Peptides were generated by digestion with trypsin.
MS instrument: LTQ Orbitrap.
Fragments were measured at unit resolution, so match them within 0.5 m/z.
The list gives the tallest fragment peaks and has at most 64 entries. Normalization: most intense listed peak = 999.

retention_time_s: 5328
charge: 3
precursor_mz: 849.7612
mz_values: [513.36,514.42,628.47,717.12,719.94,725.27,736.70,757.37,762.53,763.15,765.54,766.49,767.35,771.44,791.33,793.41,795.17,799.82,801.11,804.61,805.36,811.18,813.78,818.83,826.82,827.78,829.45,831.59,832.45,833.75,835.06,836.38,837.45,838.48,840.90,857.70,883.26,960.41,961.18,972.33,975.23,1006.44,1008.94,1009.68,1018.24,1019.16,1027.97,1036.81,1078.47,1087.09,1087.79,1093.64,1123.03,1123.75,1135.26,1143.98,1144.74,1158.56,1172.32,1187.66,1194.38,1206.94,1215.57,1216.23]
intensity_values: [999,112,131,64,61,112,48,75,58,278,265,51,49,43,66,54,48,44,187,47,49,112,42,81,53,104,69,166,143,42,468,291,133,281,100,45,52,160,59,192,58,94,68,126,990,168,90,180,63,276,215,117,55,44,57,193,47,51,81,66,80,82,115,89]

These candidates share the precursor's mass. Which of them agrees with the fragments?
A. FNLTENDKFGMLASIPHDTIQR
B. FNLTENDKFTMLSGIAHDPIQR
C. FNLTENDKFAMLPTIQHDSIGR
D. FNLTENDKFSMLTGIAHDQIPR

Answer: B (FNLTENDKFTMLSGIAHDPIQR).

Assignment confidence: firm, 99%
Annotation:
513.36 → y4
628.47 → y5
765.54 → y6
836.38 → y7
1006.44 → y9
1093.64 → y10
719.94 → y13^2
793.41 → y14^2
857.70 → y15^2
972.33 → y17^2
1036.81 → y18^2
1087.09 → y19^2
725.27 → y19^3
1143.98 → y20^2
801.11 → y21^3
771.44 → b13^2
960.41 → b17^2
1018.24 → b18^2
1123.03 → b20^2
514.42 → y4 isotope
766.49 → y6 isotope
837.45 → y7 isotope